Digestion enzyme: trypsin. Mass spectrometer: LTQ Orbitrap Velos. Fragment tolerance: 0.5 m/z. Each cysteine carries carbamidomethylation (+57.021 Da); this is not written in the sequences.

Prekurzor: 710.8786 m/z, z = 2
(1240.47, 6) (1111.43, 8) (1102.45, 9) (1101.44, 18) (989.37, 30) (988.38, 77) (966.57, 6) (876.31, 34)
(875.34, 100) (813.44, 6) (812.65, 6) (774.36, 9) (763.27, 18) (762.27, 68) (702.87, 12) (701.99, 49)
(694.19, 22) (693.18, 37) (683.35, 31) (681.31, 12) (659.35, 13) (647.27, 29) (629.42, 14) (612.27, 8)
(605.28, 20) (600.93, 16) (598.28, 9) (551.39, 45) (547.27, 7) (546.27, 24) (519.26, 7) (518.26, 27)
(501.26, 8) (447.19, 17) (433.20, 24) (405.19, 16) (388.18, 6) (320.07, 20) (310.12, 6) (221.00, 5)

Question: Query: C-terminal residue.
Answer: R = arginine.

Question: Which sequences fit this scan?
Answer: YGVIILDEAHER(+6.02)
Confidence: near certain

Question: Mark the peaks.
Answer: 221.00 is b2+, 310.12 is y2+, 320.07 is b3+, 405.19 is a4+, 433.20 is b4+, 447.19 is y3+, 501.26 is y4-NH3+, 518.26 is y4+, 519.26 is y4+ 13C, 546.27 is b5+, 547.27 is b5+ 13C, 551.39 is y9++, 600.93 is y10++, 629.42 is y11++, 647.27 is y5+, 659.35 is b6+, 701.99 is parent-H2O++, 762.27 is y6+, 763.27 is y6+ 13C, 774.36 is b7+, 875.34 is y7+, 876.31 is y7+ 13C, 988.38 is y8+, 989.37 is y8+ 13C, 1101.44 is y9+, 1102.45 is y9+ 13C, 1111.43 is b10+, 1240.47 is b11+

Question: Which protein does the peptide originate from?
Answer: ATP-dependent RNA helicase DHX15 (DHX15, O43143), residues 254 to 265.

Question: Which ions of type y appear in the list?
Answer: y2, y3, y4, y5, y6, y7, y8, y9, y10 and y11.

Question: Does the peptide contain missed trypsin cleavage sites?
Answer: Missed cleavages: none.